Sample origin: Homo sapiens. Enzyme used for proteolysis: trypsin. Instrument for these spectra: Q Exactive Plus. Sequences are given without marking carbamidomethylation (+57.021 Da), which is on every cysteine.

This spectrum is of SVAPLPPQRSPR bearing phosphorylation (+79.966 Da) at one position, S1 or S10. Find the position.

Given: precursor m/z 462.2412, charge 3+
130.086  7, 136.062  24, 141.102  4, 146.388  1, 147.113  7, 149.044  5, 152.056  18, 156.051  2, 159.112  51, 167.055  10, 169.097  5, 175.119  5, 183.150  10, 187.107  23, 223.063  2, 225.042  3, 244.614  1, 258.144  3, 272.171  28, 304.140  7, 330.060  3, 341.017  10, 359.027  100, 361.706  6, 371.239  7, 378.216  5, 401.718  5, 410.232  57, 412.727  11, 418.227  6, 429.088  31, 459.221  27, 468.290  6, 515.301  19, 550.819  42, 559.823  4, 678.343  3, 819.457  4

Fits S10, not S1: b2 at 187.107, b3 at 258.144 and y7^2+ at 459.221. It is on S10, making the peptide SVAPLPPQRS[Phospho]PR.

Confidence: 0.99
Fragment assignments: 410.232 y7-H3PO4^2+ | 159.112 a2 | 550.819 y10-H3PO4^2+ | 272.171 y2 | 459.221 y7^2+ | 187.107 b2 | 515.301 y9-H3PO4^2+ | 361.706 y6-H3PO4^2+ | 175.119 y1 | 169.097 b2-H2O | 819.457 y7-H3PO4 | 258.144 b3